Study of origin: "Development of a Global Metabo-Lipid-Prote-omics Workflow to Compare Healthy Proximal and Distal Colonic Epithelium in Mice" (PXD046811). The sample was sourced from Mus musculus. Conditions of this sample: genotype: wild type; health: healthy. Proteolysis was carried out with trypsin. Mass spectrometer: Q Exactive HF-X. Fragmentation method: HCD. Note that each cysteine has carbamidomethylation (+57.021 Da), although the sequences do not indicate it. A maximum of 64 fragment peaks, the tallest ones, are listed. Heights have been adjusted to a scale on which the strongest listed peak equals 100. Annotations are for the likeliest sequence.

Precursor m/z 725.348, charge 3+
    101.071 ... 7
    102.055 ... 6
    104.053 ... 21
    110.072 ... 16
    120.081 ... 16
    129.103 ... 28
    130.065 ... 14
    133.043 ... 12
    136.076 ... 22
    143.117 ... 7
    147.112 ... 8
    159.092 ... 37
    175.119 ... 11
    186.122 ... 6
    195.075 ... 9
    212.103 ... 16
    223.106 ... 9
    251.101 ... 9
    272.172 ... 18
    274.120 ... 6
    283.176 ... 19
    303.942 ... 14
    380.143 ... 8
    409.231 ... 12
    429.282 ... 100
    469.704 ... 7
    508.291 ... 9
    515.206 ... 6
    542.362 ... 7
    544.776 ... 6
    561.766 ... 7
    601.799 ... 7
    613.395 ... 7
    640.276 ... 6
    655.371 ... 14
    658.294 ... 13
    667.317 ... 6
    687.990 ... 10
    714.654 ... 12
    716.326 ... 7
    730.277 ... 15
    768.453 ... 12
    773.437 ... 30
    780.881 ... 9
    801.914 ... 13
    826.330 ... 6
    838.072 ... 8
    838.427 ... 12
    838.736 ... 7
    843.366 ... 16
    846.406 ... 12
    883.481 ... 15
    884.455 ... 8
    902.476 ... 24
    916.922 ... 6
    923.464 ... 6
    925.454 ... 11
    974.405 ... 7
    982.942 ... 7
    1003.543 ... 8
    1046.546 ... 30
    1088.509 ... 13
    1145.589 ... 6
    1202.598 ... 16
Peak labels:
m/z 175.119: y1+
m/z 272.172: y2+
m/z 409.231: y3+
m/z 655.371: y5+
m/z 768.453: y6+
m/z 883.481: y7+
m/z 1046.546: y8+
m/z 658.294: b6+
m/z 110.072: imm. H
m/z 120.081: imm. F
m/z 133.043: imm. C(cam)
m/z 136.076: imm. Y
ID: ANHSFTPNCVYDLFVHPR, probability 0.99
PTMs: only the fixed ones
Theoretical neutral mass: 2173.0163 Da
Share of listed intensity explained: 22%
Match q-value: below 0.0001
Precursor neutral mass: 2173.022 Da
Order not fixed by the main ion series: A1-T6, P7-V10, F14-V15